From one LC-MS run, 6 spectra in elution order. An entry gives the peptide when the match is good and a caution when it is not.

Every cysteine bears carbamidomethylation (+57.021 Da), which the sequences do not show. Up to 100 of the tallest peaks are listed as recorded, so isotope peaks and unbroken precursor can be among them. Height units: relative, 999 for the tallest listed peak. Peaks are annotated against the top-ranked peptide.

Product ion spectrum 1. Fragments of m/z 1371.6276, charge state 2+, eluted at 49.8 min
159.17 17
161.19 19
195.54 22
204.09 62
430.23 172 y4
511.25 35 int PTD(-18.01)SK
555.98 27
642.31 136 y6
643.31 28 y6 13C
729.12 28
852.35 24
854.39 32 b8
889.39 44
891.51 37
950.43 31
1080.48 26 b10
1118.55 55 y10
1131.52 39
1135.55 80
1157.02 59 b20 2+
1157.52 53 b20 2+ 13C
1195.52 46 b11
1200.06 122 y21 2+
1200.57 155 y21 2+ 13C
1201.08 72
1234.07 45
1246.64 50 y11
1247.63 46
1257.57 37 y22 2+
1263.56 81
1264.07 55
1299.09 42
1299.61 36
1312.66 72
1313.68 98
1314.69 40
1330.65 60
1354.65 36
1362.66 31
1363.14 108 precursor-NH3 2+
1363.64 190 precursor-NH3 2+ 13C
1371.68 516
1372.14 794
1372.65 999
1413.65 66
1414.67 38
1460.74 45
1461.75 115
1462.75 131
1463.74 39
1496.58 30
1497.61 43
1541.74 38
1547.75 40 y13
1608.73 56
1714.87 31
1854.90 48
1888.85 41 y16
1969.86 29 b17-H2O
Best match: IDDPTD(-18.01)SKPEDWDKPEHIPDPDAK [speculative, 20%]; or IDDPT(-18.01)DSKPEDWDKPEHIPDPDAK [speculative, 10%]; or IDDPTDS(-18.01)KPEDWDKPEHIPDPDAK [speculative, 5%]; or anything else [fair, 65%]
These differ only in where the modification sits.

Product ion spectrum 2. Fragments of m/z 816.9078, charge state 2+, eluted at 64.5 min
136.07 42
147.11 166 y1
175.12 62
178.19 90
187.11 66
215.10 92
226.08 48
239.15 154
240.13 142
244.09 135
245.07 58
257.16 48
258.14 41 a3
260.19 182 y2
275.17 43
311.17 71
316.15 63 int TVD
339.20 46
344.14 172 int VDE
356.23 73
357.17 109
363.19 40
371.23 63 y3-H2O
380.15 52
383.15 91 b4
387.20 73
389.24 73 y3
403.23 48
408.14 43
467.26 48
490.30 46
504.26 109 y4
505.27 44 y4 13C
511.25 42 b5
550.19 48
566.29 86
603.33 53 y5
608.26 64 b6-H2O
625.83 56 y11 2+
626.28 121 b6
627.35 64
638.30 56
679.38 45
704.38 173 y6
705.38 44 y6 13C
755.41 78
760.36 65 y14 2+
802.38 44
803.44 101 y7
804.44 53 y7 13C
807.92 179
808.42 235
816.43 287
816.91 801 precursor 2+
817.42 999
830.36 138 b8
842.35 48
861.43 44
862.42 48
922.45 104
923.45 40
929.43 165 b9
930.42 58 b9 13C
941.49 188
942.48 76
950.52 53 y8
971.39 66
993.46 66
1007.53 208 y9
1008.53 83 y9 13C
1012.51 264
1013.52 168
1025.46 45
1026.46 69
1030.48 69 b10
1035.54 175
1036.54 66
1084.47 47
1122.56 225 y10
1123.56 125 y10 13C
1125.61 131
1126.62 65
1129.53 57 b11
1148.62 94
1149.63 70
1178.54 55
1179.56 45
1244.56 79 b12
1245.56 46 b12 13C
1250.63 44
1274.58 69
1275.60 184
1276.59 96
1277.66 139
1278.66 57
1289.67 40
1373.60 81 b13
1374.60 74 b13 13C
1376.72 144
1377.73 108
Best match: IDGD(-18.01)KDGFVTVDELK [fair, 80%]; or ID(-18.01)GDKDGFVTVDELK [speculative, 5%]
These differ only in where the modification sits.
Protein match: Calumenin (CALU, O43852)

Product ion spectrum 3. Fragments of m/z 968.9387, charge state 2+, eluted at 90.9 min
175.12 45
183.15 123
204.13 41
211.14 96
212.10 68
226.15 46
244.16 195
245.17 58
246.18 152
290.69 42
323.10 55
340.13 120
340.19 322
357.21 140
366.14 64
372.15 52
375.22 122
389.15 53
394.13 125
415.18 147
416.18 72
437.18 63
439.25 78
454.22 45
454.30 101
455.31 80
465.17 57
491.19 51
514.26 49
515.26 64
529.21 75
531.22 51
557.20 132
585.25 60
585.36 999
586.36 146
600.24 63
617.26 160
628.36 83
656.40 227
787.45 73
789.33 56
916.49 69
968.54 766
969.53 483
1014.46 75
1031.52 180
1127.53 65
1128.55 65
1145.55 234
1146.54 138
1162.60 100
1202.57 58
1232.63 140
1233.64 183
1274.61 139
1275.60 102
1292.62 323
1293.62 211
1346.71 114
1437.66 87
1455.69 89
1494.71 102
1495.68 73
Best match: no peptide assigned

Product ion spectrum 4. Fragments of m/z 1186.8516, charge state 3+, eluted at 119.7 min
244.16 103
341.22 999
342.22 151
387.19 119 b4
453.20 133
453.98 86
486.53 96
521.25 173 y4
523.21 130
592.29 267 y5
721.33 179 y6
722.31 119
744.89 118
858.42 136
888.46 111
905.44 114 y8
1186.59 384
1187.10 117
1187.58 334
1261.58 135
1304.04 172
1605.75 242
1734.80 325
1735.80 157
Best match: VTDALPEPEPPGAMAASEDEEEEEEALEAMQSR with an M+1 precursor [tentative, 60%]; or anything else [tentative, 40%]

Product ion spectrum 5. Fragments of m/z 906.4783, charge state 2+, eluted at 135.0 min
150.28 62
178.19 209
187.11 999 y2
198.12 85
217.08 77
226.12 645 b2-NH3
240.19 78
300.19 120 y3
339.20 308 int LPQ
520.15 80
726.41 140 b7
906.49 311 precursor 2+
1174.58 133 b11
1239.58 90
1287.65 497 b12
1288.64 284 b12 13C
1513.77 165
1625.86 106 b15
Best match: NKDGVLVDEFGLPQIPA [good, 90%]
Modified residues: none | Cleavages seen: 5 of 16 | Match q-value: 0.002 | Protein match: Charged multivesicular body protein 5 (CHMP5, Q9NZZ3) | Peptide ends: one end was not made by the enzyme

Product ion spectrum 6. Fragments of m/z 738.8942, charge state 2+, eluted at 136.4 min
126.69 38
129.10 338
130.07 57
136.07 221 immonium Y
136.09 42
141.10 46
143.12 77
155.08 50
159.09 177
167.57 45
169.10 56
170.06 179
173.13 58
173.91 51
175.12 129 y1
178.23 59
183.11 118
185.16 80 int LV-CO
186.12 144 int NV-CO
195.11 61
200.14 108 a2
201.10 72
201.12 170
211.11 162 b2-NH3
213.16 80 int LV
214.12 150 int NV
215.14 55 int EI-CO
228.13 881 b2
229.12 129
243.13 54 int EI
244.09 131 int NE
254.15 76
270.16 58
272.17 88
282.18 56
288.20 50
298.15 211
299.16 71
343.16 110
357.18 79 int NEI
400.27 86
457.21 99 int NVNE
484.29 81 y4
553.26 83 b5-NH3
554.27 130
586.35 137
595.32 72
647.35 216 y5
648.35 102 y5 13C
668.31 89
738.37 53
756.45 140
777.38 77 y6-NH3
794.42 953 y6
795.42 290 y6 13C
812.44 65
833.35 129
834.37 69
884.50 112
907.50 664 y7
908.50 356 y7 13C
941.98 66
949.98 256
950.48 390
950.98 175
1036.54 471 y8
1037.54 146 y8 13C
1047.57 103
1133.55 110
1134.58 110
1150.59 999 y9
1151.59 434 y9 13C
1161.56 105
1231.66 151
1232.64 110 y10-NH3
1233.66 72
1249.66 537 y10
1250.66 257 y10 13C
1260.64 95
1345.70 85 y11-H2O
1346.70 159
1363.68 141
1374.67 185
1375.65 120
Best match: INVNEIFYD(-18.01)LVR [good, 85%]; or anything else [speculative, 15%]
Modified residues: dehydration on D9 | Cleavages seen: 8 of 11 | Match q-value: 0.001

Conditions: In terms of species, the sample is from Homo sapiens. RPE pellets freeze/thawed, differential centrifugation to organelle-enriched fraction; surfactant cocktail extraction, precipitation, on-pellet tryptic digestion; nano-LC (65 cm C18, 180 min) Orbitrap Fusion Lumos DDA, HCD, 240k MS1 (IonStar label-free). Digest: trypsin. Mass spectrometer: Orbitrap Fusion Lumos.